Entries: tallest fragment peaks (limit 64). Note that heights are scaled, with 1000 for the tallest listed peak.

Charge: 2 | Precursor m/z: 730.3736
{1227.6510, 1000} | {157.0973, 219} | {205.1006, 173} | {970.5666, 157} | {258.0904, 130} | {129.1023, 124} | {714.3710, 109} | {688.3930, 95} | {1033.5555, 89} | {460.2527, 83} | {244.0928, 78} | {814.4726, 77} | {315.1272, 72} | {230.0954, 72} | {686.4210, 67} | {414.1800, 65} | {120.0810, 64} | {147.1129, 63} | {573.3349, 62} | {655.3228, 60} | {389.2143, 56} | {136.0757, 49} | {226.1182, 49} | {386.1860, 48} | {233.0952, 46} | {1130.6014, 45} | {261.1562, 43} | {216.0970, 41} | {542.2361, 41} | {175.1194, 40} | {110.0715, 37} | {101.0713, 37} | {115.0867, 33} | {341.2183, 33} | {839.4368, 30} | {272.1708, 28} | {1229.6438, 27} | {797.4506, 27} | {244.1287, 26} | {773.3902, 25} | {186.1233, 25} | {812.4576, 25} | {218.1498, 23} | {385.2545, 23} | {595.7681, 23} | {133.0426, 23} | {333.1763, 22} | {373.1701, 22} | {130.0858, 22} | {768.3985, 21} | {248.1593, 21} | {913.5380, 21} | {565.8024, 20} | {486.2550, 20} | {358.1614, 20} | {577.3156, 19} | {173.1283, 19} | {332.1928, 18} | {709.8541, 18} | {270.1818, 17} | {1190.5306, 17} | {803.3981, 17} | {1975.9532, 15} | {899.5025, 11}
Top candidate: TMPC(cam)GVQILAGANK (firm)
Molecular formula: C61H106N18O19S2
Monoisotopic mass: 1458.7323 Da
Error: +0.2 ppm
Explained intensity: 69%
Order not fixed by the main ion series: T1-M2
Fragment annotation: y1 (147.1129); y2 (261.1562); y3 (332.1928); y4 (389.2143); y5 (460.2527); y6 (573.3349); y7 (686.4210); y8 (814.4726); y9 (913.5380); y10 (970.5666); y11 (1130.6014); y11^2 (565.8024); y12 (1227.6510); b2 (233.0952); y1-H2O (129.1023); y1-NH3 (130.0858); y2-NH3 (244.1287); y8-NH3 (797.4506); a2 (205.1006); int(GV) (157.0973); int(PC(cam)-CO) (230.0954); int(PC(cam)) (258.0904); int(VQI) (341.2183); int(PC(cam)GV) (414.1800); int(PC(cam)GVQ) (542.2361); int(PC(cam)GVQI) (655.3228); imm(Q) (101.0713); imm(C(cam)) (133.0426)

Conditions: The specimen is from Nematostella vectensis. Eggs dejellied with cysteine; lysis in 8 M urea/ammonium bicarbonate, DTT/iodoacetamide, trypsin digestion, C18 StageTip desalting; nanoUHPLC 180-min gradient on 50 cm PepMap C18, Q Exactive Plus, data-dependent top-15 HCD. For digestion, trypsin was used. Charge deconvolution was applied to those fragments whose charge was readable.